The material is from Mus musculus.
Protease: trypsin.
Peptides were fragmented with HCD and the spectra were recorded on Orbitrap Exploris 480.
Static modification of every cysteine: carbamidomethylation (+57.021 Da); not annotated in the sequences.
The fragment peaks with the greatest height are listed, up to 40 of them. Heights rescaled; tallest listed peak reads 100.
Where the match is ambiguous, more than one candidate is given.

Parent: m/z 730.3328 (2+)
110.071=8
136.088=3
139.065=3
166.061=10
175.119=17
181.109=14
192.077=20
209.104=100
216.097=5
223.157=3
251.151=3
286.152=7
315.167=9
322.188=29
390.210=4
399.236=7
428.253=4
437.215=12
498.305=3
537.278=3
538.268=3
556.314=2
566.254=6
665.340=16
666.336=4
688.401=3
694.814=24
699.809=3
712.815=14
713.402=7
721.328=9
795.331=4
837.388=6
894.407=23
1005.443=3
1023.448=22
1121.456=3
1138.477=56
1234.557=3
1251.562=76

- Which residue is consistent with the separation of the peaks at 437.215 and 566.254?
  The gap comes to 129.039. The residue that fits is glutamate (E), residue mass 129.043.

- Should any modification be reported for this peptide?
  No, there is none to report.

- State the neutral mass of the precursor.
  In daltons, 1458.651, from (m/z − 1.00728) × 2.

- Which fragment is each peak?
  175.119  y1 +R
390.210  y3 +TN
537.278  y4 +F
665.340  y5 +Q
837.388  y7 +GD
894.407  y8 +G
1023.448  y9 +E
1138.477  y10 +D
1251.562  y11 +L
694.814  y12^2+ +H
209.104  b2 +AH
322.188  b3 +L
437.215  b4 +D
566.254  b5 +E
795.331  b8 +GGD
1005.443  y9-18
1121.456  y10-17
181.109  a2
721.328  parent-18^2+
216.097  int. TN
223.157  int. HL-28
251.151  int. HL
110.071  imm. H

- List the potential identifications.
  AHLDEGGDQFTNR
Match probability: 99%

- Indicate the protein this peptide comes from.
  Integrin alpha-11 (Itga11, P61622), residues 706 to 718.

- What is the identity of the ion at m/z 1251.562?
  m/z 1251.562 represents y11, namely the last 11 residues (LDEGGDQFTNR), charge 1+.

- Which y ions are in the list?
  y1, y3, y4, y5, y7, y8, y9, y10, y11 and y12.

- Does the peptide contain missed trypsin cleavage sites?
  No, none.